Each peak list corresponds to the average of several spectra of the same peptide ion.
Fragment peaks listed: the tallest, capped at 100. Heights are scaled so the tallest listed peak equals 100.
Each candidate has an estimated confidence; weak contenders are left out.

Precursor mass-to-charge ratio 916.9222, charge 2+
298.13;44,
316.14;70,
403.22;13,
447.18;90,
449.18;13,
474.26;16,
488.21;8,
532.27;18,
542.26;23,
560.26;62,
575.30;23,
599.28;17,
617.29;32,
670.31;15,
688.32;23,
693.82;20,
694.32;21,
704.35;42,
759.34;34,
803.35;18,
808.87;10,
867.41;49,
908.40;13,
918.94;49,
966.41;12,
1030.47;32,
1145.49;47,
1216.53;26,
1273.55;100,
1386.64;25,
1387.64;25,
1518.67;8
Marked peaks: b3-H2O = 298.13, b3 = 316.14, y3 = 403.22, b4 = 447.18, y4 = 474.26, a5 = 532.27, b5-H2O = 542.26, b5 = 560.26, y5 = 575.30, b6-H2O = 599.28, b6 = 617.29, b7-H2O = 670.31, b7 = 688.32, y12++ = 693.82, y12++ isotope = 694.32, y6 = 704.35, y13++ = 759.34, b8 = 803.35, y14++ = 808.87, y7 = 867.41, parent-NH3++ = 908.40, b9 = 966.41, y8 = 1030.47, y9 = 1145.49, y10 = 1216.53, y11 = 1273.55, y12 = 1386.64, y12 isotope = 1387.64
ID: DTVMLGADYYETAVER
ID confidence: confident, 99%
Chemical formula: C79H121N19O29S
Matched intensity: 92%
Backbone bonds with an ion: 12 of 15
Residues whose order the peaks leave open: D1-T2, V14-R16

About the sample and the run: The sample derives from Zea mays. The technique used to fragment the peptides was CID.